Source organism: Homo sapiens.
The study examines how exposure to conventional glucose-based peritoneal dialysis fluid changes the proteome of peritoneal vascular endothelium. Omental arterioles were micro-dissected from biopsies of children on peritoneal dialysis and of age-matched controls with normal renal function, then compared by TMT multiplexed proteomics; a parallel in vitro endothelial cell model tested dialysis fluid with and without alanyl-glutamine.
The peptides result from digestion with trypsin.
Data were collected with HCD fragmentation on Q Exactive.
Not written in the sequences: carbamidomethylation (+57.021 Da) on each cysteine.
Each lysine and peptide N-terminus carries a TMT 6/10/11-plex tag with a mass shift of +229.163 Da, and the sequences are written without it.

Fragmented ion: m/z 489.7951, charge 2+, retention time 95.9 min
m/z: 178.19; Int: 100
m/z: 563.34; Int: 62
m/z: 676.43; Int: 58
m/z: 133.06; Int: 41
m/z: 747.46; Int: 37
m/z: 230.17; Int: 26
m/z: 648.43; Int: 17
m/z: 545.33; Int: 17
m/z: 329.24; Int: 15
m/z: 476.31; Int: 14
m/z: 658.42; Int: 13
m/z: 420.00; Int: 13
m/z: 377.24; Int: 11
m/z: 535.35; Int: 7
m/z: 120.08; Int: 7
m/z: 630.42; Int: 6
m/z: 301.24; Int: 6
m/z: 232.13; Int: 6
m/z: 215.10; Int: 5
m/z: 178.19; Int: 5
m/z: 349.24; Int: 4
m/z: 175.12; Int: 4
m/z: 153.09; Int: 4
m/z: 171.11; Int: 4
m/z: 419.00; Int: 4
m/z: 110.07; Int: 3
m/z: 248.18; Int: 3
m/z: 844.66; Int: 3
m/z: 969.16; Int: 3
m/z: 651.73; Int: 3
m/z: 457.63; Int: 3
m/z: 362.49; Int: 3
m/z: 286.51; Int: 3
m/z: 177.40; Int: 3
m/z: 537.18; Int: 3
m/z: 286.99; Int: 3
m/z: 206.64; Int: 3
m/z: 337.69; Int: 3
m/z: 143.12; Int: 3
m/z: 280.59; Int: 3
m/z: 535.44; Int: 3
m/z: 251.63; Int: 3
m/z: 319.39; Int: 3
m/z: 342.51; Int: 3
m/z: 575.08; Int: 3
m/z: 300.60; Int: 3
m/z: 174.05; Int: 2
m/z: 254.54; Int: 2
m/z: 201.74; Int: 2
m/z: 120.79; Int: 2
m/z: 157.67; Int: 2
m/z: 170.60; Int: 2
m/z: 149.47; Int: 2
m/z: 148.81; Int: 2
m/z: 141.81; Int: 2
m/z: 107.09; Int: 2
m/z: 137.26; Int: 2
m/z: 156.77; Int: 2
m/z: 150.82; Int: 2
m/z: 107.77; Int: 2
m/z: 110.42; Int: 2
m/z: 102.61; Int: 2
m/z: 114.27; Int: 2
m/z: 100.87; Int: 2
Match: VFSLAVN (prob. 98%)
Molecular formula: C43[13C]4H76N9[15N]O12; Monoisotopic mass: 977.5749 Da; Precursor error: +0.8 ppm; Share of listed intensity explained: 58%; Protein: Complement C3 (C3, P01024); Measured neutral mass: 977.576 Da; Cleavage: one end was not made by the enzyme; Residues whose order the peaks leave open: none
Interpreted peaks: [(120.08, "imm F"), (133.06, "y1"), (143.12, "internal AV-28"), (171.11, "internal AV"), (215.10, "y2-17"), (230.17, "cleaved tag"), (232.13, "y2"), (301.24, "a1"), (329.24, "b1"), (476.31, "b2"), (535.35, "a3"), (545.33, "b3-18"), (563.34, "b3"), (648.43, "a4"), (658.42, "b4-18"), (676.43, "b4"), (747.46, "b5")]